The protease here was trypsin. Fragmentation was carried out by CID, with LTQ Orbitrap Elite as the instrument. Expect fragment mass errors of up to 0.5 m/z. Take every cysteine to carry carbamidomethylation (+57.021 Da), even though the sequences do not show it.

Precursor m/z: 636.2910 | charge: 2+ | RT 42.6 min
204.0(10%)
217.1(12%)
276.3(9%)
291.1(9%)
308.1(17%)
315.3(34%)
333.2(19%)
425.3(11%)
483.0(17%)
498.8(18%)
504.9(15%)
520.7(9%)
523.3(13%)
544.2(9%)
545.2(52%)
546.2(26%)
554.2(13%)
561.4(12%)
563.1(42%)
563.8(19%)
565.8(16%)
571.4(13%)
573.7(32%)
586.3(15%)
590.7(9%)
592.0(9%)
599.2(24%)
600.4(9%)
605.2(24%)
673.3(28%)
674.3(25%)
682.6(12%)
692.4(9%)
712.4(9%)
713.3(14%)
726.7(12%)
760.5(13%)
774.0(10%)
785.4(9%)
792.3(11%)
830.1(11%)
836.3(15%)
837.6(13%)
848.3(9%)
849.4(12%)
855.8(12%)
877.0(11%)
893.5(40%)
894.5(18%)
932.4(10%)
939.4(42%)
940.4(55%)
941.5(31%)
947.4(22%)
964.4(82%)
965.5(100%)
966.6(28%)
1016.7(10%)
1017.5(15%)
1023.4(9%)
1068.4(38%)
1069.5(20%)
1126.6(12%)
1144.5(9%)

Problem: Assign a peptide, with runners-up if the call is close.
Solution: FCAGYKPDEGK [99%]

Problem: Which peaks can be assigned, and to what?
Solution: y2 (204.0); b2 (308.1); y3 (333.2); y5 (545.2); y10(2+) or b10(2+) (563.1); b5 (599.2); b5 isotope (600.4); y6 (673.3); y7 (836.3); y8 (893.5); y8 isotope (894.5); b8 (939.4); y9 (964.4); b9 (1068.4); b9 isotope (1069.5)

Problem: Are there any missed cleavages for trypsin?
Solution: The peptide contains none.